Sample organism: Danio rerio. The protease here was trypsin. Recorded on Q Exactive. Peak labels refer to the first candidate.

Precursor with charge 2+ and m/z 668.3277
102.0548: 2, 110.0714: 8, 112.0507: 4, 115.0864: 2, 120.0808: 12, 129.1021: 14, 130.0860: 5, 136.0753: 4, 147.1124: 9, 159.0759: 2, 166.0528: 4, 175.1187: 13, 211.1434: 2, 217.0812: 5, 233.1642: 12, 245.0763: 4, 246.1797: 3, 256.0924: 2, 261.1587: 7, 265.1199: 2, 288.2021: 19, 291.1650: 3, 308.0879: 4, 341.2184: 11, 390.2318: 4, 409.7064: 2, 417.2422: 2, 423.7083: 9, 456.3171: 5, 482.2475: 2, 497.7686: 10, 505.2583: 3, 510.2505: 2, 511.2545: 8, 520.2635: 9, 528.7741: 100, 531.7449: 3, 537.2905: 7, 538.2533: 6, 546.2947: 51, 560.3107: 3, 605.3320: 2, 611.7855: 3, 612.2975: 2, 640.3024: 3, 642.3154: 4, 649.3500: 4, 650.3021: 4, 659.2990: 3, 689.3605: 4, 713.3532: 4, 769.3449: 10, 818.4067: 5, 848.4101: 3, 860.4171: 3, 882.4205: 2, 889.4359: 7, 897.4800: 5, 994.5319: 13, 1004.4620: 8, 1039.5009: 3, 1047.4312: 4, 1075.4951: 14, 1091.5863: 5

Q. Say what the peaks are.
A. 175.1187 is y(1); 560.3107 is y(4); 689.3605 is y(5); 818.4067 is y(6); 409.7064 is y(6)^2+; 889.4359 is y(7); 1004.4620 is y(8); 1075.4951 is y(9); 538.2533 is y(9)^2+; 611.7855 is y(10)^2+; 261.1587 is b(2); 233.1642 is a(2); 102.0548 is imm. E; 120.0808 is imm. F

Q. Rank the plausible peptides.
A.
#1 LFADAEEEQKR 90%

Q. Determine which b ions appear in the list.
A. b2.

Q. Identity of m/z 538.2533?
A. That peak, m/z 538.2533, is y(9)^2+: the last 9 residues (ADAEEEQKR), charge 2+.

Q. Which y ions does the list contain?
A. y1, y4, y5, y6, y7, y8, y9 and y10.